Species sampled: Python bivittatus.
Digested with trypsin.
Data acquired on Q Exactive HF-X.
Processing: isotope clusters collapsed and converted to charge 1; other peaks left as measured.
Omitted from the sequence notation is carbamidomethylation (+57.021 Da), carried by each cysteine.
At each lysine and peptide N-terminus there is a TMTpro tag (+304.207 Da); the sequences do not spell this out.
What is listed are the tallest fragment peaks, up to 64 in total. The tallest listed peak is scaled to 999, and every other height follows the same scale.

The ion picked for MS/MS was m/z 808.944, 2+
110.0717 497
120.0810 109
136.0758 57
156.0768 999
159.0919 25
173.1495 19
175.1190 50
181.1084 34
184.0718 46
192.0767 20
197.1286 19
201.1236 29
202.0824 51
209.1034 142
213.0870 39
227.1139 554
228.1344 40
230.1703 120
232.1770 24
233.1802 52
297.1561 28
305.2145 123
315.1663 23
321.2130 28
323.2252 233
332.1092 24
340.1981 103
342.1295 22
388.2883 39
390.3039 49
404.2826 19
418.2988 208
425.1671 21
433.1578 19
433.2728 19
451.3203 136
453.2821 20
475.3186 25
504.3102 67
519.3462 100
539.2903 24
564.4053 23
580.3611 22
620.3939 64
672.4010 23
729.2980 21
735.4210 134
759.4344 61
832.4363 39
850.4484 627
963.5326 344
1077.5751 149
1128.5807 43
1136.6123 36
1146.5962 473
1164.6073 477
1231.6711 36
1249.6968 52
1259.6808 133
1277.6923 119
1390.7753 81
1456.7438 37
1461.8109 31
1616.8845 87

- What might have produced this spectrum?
    LTTDDLNSLIAH: almost certain, 99%

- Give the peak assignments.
  imm H (110.0717), y(1) (156.0768), int NS-H2O (184.0718), int SL (201.1236), int NS (202.0824), y(2)-H2O (209.1034), y(2) (227.1139), int LN (228.1344), int LNS-H2O (297.1561), whole tag (305.2145), int LNS (315.1663), int TDD (332.1092), y(3) (340.1981), a(1) (390.3039), b(1) (418.2988), int TTDD (433.1578), y(4) (453.2821), b(2) (519.3462), b(3) (620.3939), b(4) (735.4210), b(5)-H2O (832.4363), b(5) (850.4484), b(6) (963.5326), b(7) (1077.5751), a(8) (1136.6123), b(8)-H2O (1146.5962), b(8) (1164.6073), a(9) (1249.6968), b(9)-H2O (1259.6808), b(9) (1277.6923), b(10) (1390.7753), b(11) (1461.8109), p (1616.8845)

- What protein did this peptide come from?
  MICOS complex subunit MIC60 (IMMT, A0A9F2RAL8), residues 400 to 411.